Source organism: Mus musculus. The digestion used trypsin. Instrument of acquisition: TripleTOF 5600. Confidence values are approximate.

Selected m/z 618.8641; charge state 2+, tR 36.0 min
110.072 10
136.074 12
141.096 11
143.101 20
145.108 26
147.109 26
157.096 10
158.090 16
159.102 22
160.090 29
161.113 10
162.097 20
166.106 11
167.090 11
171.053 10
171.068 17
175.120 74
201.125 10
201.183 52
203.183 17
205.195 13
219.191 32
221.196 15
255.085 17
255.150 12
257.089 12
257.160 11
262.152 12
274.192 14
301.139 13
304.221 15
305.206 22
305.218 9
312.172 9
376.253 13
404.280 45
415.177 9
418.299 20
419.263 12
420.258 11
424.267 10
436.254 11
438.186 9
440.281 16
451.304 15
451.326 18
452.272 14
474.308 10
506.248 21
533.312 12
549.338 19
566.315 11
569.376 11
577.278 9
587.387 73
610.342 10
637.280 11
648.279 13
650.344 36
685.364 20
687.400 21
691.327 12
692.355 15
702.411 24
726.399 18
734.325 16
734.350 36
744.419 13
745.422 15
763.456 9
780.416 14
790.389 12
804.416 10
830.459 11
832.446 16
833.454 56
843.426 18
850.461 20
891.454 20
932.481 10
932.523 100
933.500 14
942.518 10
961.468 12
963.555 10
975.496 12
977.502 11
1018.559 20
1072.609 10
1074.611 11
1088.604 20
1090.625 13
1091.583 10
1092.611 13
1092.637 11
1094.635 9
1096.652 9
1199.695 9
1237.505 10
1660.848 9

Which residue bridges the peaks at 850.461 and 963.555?
Peak-to-peak difference 113.094; matches leucine or isoleucine (L/I), residue mass 113.084.

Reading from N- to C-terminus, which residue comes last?
That is arginine (R).

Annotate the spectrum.
mz,ion
158.090,y1-NH3
175.120,y1
257.160,y2-NH3
274.192,y2
404.280,b1
474.308,y4
569.376,y5-H2O
587.387,y5
650.344,b3
702.411,y6
745.422,b4-H2O
832.446,b5-H2O
833.454,y7
850.461,b5
963.555,b6

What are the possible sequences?
[+304.2054]-VMDLSIVR - 0.99

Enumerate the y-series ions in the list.
y1, y2, y4, y5, y6 and y7.

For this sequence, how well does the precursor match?
The error is -6.3 ppm, given a calculated m/z of 618.8680.

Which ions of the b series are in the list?
b1, b3, b5 and b6.